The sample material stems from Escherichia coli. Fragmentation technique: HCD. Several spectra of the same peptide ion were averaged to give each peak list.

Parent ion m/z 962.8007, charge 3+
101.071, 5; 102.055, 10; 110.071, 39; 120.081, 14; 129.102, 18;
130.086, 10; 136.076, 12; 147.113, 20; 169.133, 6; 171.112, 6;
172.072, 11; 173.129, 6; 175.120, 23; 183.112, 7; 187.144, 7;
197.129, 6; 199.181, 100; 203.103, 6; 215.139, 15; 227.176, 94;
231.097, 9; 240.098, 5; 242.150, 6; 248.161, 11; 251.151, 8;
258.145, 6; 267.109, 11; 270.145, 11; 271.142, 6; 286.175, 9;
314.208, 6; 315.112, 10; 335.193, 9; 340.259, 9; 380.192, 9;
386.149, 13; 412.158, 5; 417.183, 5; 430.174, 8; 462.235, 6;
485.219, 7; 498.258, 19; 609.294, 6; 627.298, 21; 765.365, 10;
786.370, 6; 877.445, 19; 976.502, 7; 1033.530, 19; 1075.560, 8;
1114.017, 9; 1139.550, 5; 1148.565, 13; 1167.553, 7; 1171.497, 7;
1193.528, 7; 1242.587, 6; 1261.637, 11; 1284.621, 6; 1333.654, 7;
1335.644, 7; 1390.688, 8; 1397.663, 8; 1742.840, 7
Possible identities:
  ILLSSM[Oxidation]PGC[Carbamidomethyl]AVTEVEIDGVLHEYSTK, carrying a sodium ion in place of a proton (+21.982 Da) at an undetermined site 95%
Protein match: DNA-directed RNA polymerase subunit alpha (rpoA, P0A7Z4)
Marked peaks: 102.055 -> E immonium | 110.071 -> H immonium | 129.102 -> y1-H2O | 130.086 -> y1-NH3 | 136.076 -> Y immonium | 147.113 -> y1 | 171.112 -> int AV | 199.181 -> a2 | 227.176 -> b2 | 248.161 -> y2 | 251.151 -> int LH | 267.109 -> int HE | 314.208 -> int LLS | 315.112 -> int PGC[Carbamidomethyl] | 335.193 -> y3 | 340.259 -> b3 | 380.192 -> int LHE | 386.149 -> int PGC[Carbamidomethyl]A | 412.158 -> int HEY-H2O | 430.174 -> int HEY | 485.219 -> int PGC[Carbamidomethyl]AV | 498.258 -> y4 | 609.294 -> y5-H2O | 627.298 -> y5 | 877.445 -> y7 | 976.502 -> y8 | 1033.530 -> y9 | 1148.565 -> y10 | 1261.637 -> y11 | 1333.654 -> b13-CH4SO | 1390.688 -> y12 | 1397.663 -> b13